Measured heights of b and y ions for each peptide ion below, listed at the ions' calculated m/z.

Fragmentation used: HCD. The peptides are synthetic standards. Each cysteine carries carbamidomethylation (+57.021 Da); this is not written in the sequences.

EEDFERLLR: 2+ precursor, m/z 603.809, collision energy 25
175.12; 38 y1 | 259.09; 3 b2 | 279.20; 17 y4++ | 288.20; 5 y2
401.29; 7 y3 | 417.25; 100 y6++ | 474.77; 56 y7++ | 539.29; 52 y8++
557.39; 12 y4 | 650.23; 3 b5 | 806.33; 5 b6 | 919.42; 5 b7
1032.50; 31 b8

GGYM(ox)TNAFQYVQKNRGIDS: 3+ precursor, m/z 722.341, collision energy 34
106.05; 5 y1 | 115.05; 6 b2 | 221.08; 8 y2 | 278.11; 100 b3
334.16; 2 y3 | 395.21; 6 y7++ | 425.15; 16 b4 | 459.24; 5 y8++
508.78; 5 y9++ | 526.20; 4 b5 | 547.28; 11 y5 | 590.31; 14 y10++
654.34; 17 y11++ | 661.33; 44 y6 | 727.87; 33 y12++ | 763.39; 29 y13++
789.42; 44 y7 | 820.41; 32 y14++ | 870.94; 44 y15++ | 917.48; 73 y8
944.45; 12 y16++ | 1016.55; 46 y9 | 1179.61; 45 y10 | 1307.67; 23 y11
1454.74; 13 y12 | 1525.78; 5 y13

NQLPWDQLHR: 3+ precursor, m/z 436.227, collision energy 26
175.12; 5 y1 | 243.11; 19 b2 | 312.18; 8 y2 | 334.68; 1 y5++
356.19; 7 b3 | 425.26; 5 y3 | 427.72; 8 y6++ | 476.24; 100 y7++
532.79; 20 y8++ | 553.32; 7 y4 | 668.35; 16 y5 | 854.43; 13 y6
951.48; 4 y7

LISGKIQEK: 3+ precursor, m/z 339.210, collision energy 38
147.11; 78 y1 | 227.18; 6 b2 | 259.15; 11 y4++ | 276.16; 59 y2
323.20; 6 y5++ | 351.71; 15 y6++ | 371.23; 1 b4 | 395.23; 10 y7++
404.21; 46 y3 | 517.30; 100 y4 | 645.39; 13 y5 | 702.41; 15 y6
789.45; 15 y7

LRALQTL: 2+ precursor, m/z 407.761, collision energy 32
132.10; 52 y1 | 227.66; 1 b4++ | 233.15; 35 y2 | 270.19; 9 b2
291.69; 7 b5++ | 341.23; 14 b3 | 342.21; 4 b6++ | 454.31; 74 b4
545.33; 4 y5 | 582.37; 100 b5 | 683.42; 34 b6 | 701.43; 3 y6